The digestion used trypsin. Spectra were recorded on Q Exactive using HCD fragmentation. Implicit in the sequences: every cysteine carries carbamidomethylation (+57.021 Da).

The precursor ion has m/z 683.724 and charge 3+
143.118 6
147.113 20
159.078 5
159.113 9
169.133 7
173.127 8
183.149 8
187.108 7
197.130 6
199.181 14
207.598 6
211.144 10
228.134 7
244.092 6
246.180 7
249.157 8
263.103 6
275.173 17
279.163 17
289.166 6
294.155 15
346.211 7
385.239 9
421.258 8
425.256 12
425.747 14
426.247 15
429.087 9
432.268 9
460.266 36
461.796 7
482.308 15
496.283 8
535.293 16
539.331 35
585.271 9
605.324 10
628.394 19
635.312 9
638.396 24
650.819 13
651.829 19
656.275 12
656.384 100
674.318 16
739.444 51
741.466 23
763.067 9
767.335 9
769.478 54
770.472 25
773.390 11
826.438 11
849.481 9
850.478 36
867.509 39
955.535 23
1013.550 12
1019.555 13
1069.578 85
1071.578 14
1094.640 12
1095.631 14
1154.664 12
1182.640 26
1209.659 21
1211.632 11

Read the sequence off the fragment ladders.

Neutral mass 2048.150 Da (precursor m/z 683.724, 3+).

Beginning at water plus a proton (19.018), read the y ions from the C-terminus:
y1 147.113: +128.095 = K
y2 246.180: +99.067 = V
y4 482.308: +236.128 = a gap, perhaps H + V
y5 539.331: +57.023 = G
y6 638.396: +99.065 = V
y7 739.444: +101.048 = T
y8 867.509: +128.065 = Q
y(n) 1094.640: +227.131 = a gap, perhaps A + R, or L/I + N, or Q + V
y(n) 1209.659: +115.019 = D
Final y -> MH+: 839.50 = a gap of unknown composition

Starting from a proton (1.007), the b series reads from the N-terminus:
b(n) 460.266: +459.259 = a gap of unknown composition
b(n) 656.384: +196.118 = a gap, perhaps P + V
b(n) 769.478: +113.094 = L/I
b(n) 955.535: +186.057 = a gap, perhaps A + D, or E + G
b(n) 1069.578: +114.043 = a mass that would fit N, or G + G

From b 769.478, y 1209.659 and the neutral mass: 71.03 = A
From b 1069.578, y 867.509 and the neutral mass: 113.08 = L/I

Reading, N- to C-terminus: [459.259 Da][196.118 Da]LAD[114.043 Da]LQTVG[236.128 Da]VK (unresolved stretches are given as masses). I and L are not distinguished.

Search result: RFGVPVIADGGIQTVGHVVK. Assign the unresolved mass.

The gap of 459.259 is RFGV, calculated 459.259.
The gap of 196.118 is PV, calculated 196.121.
The gap of 114.043 is GG, calculated 114.043.
The gap of 236.128 is HV, calculated 236.127.
Total: 2048.153 Da calculated, 2048.150 Da from the precursor.

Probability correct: 0.99
Fragment matches: y1+ = 147.113, int. VP-CO = 169.133, y3++ = 173.127, int. VP = 197.130, int. GGI = 228.134, int. ADG = 244.092, y2+ = 246.180, b5++ = 279.163, int. VGH = 294.155, b7++ = 385.239, y8-NH3++ = 425.747, y8-NH3++ iso1 = 426.247, a4+ = 432.268, b4+ = 460.266, y4+ = 482.308, b11++ = 535.293, y5+ = 539.331, y12++ = 605.324, a6+ = 628.394, y6+ = 638.396, b6+ = 656.384, y7+ = 739.444, b7+ = 769.478, y8-NH3+ = 850.478, y8+ = 867.509, b9+ = 955.535, b11+ = 1069.578, y11+ = 1094.640, y12+ = 1209.659